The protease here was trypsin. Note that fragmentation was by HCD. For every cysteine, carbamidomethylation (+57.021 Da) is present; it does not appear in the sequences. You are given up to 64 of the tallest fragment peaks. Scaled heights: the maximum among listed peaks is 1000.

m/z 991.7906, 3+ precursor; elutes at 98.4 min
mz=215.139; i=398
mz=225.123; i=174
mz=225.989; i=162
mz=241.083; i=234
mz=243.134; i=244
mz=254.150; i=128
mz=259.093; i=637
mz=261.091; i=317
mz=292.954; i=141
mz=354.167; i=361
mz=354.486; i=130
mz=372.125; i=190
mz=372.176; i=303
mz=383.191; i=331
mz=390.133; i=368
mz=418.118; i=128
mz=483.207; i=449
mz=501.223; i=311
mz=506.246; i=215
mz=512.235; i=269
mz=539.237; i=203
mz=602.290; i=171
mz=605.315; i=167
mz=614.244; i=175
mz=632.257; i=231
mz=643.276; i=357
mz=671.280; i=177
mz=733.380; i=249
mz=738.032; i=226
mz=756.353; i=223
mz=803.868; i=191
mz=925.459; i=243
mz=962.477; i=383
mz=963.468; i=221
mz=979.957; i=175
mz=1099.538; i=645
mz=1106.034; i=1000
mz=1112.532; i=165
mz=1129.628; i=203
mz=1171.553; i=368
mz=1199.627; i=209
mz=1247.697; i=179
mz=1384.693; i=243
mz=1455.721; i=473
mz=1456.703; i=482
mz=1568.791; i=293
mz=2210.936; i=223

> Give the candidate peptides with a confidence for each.
#1 ELEEMMPGVEEMIADAVHSAAQVEETK - confident

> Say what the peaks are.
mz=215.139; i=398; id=a2+
mz=225.123; i=174; id=b2-H2O+
mz=225.989; i=162; id=?
mz=241.083; i=234; id=internal EE-H2O
mz=243.134; i=244; id=b2+
mz=254.150; i=128; id=internal PGV
mz=259.093; i=637; id=internal EE
mz=261.091; i=317; id=internal EM
mz=292.954; i=141; id=?
mz=354.167; i=361; id=b3-H2O+
mz=354.486; i=130; id=?
mz=372.125; i=190; id=internal EEM-H2O
mz=372.176; i=303; id=b3+
mz=383.191; i=331; id=internal PGVE
mz=390.133; i=368; id=internal EEM
mz=418.118; i=128; id=?
mz=483.207; i=449; id=b4-H2O+
mz=501.223; i=311; id=b4+
mz=506.246; i=215; id=y4+
mz=512.235; i=269; id=internal PGVEE
mz=539.237; i=203; id=?
mz=602.290; i=171; id=?
mz=605.315; i=167; id=y5+
mz=614.244; i=175; id=b5-H2O+
mz=632.257; i=231; id=b5+
mz=643.276; i=357; id=internal PGVEEM
mz=671.280; i=177; id=?
mz=733.380; i=249; id=y6+
mz=738.032; i=226; id=?
mz=756.353; i=223; id=?
mz=803.868; i=191; id=?
mz=925.459; i=243; id=?
mz=962.477; i=383; id=y9+
mz=963.468; i=221; id=?
mz=979.957; i=175; id=?
mz=1099.538; i=645; id=y10+
mz=1106.034; i=1000; id=y21++
mz=1112.532; i=165; id=?
mz=1129.628; i=203; id=?
mz=1171.553; i=368; id=y22++
mz=1199.627; i=209; id=?
mz=1247.697; i=179; id=?
mz=1384.693; i=243; id=?
mz=1455.721; i=473; id=y14+
mz=1456.703; i=482; id=?
mz=1568.791; i=293; id=y15+
mz=2210.936; i=223; id=?

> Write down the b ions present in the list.
b2, b3, b4 and b5.

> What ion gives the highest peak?
The peak at m/z 1106.034 is the ion y21++, which here means the last 21 residues (PGVEEMIADAVHSAAQVEETK), charge 2+.